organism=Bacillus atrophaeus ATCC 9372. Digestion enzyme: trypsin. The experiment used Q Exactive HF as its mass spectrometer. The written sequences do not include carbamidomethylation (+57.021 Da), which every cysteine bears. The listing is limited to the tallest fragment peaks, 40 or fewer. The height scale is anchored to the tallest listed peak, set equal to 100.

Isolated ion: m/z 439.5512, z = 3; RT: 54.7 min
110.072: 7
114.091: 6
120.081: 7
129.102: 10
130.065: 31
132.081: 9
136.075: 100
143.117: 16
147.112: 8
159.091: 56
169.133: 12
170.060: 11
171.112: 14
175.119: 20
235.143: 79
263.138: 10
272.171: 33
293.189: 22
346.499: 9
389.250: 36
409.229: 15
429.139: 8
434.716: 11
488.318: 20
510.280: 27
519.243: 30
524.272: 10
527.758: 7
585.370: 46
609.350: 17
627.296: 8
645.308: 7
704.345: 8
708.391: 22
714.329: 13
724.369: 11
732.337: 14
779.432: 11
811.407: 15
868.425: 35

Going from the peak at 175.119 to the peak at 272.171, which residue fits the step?
A gap of 97.052 fits proline (P), residue mass 97.053.

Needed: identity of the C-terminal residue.
It is arginine (R).

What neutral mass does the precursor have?
First m/z − 1.00728, then × 3: 1315.632 Da.

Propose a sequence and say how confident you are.
YVWGSDVTHPR
Assignment confidence: 99%
Other possibilities: none

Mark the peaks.
175.12 [y1], 272.17 [y2], 409.23 [y3], 510.28 [y4], 609.35 [y5], 724.37 [y6], 811.41 [y7], 868.43 [y8], 434.72 [y8^2], 527.76 [y9^2], 263.14 [b2], 519.24 [y9-NH3^2], 235.14 [a2], 110.07 [immonium H], 136.08 [immonium Y], 159.09 [immonium W]
Probable second peptide in the scan: SGGRWTSPVTIR, charge 3, m/z 439.57; its peaks: 389.25 [y3], 488.32 [y4], 585.37 [y5], 645.31 [b6], 732.34 [b7]